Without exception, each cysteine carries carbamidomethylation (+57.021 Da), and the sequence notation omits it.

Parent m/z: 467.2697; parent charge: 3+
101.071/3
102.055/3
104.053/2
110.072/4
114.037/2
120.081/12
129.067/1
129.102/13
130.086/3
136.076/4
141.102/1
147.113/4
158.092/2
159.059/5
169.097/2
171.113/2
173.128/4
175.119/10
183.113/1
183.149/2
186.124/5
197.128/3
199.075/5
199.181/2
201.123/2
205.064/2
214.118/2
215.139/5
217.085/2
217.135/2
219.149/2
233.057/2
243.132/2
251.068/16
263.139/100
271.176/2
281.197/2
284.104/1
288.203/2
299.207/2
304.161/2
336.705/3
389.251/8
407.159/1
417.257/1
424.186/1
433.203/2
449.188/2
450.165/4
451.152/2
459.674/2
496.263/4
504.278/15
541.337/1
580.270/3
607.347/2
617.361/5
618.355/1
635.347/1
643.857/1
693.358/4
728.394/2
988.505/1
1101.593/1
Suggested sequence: IGKLENQIDTLR (99%)
Modified residues: none
Chemical formula: C60H106N18O20
Precursor mass error: +3.0 ppm
Explained intensity: 21%
Bond coverage: 10 of 11
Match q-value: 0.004
Order not fixed by the main ion series: N6-Q7
Peak assignments: 101.07 [imm Q]; 102.06 [imm E]; 141.10 [b3-H2O++]; 158.09 [y1-NH3+]; 171.11 [b2+]; 175.12 [y1+]; 186.12 [y3-H2O++]; 281.20 [b3-H2O+]; 288.20 [y2+]; 299.21 [b3+]; 389.25 [y3+]; 504.28 [y4+]; 541.34 [b5+]; 617.36 [y5+]; 635.35 [y11-NH3++]; 643.86 [y11++]; 728.39 [y6-NH3+]; 988.51 [y8+]; 1101.59 [y9+]

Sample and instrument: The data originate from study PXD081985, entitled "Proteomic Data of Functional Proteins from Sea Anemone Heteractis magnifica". The sample: organism: Heteractis magnifica; material: tentacle tissue. The proteins had been digested by trypsin. Acquisition: HCD on Q Exactive.